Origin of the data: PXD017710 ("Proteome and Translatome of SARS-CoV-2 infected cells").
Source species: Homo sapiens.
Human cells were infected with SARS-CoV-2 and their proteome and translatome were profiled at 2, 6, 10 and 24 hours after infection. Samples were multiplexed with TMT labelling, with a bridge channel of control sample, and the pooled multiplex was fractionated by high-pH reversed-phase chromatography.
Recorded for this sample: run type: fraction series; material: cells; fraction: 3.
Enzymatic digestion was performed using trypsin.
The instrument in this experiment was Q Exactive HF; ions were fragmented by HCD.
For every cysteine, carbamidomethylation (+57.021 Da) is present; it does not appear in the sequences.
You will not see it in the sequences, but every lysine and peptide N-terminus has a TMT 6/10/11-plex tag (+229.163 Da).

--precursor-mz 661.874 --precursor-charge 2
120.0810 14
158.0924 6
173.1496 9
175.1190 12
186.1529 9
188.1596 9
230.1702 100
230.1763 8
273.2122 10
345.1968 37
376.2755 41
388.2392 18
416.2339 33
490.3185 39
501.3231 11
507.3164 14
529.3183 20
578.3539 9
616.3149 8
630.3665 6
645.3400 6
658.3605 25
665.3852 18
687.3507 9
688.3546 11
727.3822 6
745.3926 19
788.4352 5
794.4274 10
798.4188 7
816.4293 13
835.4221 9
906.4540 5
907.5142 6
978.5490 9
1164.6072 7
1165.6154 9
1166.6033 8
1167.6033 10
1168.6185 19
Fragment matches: 376.2755 is y1+ +K, 507.3164 is y2+ +M, 578.3539 is y3+ +A, 665.3852 is y4+ +S, 794.4274 is y5+ +E, 907.5142 is y6+ +L, 978.5490 is y7+ +A, 345.1968 is b1+ +D, 416.2339 is b2+ +A, 529.3183 is b3+ +L, 658.3605 is b4+ +E, 745.3926 is b5+ +S, 816.4293 is b6+ +A, 727.3822 is b5-H2O+, 798.4188 is b6-H2O+, 388.2392 is a2+, 501.3231 is a3+, 630.3665 is a4+, 788.4352 is a6+, 230.1702 is intact tag
Assignment: DALESAMK (99%)
Mods: only the fixed ones
Elemental formula: C51[13C]8H101N11[15N]2O18S
Matched intensity: 65%
Protein: Protein transport protein Sec16A (SEC16A, O15027)
Precursor neutral mass: 1321.733 Da